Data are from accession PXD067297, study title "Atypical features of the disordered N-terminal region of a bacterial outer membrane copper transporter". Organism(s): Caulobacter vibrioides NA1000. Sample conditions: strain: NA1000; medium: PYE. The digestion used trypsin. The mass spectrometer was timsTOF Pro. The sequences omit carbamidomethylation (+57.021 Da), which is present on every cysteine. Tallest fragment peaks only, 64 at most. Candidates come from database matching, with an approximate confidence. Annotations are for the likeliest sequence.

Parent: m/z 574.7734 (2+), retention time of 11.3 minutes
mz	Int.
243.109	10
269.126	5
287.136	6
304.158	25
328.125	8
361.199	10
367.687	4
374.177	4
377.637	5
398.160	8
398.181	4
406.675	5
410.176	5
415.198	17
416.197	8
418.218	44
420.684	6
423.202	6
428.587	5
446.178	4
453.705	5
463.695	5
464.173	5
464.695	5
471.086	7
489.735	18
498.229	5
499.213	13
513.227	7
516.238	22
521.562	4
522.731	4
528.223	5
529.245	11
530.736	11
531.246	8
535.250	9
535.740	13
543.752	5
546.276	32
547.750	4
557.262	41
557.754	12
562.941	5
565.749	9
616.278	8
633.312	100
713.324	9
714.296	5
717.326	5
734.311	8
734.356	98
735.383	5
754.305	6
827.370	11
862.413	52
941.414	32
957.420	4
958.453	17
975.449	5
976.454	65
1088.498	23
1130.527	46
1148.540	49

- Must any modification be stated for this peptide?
  No, there is none to report.

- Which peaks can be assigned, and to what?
  243.109 internal-NQ
269.126 b3-18
287.136 b3
361.199 y2
367.687 y6^2
398.160 b4-17
415.198 b4
418.218 y3
423.202 y7-17^2
498.229 b5-18
499.213 b5-17
516.238 b5
529.245 y4-17
530.736 y9-17^2
546.276 y4
616.278 y5-17
633.312 y5
713.324 b7-18
714.296 b7-17
717.326 y6-17
734.356 y6
862.413 y7
957.420 b9-17
958.453 y8-18
976.454 y8
1148.540 precursor

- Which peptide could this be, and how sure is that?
  ATNQTSQGWR (very high, 99%)

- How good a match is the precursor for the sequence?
  By calculation the m/z is 574.7758, which means an error of -4.2 ppm.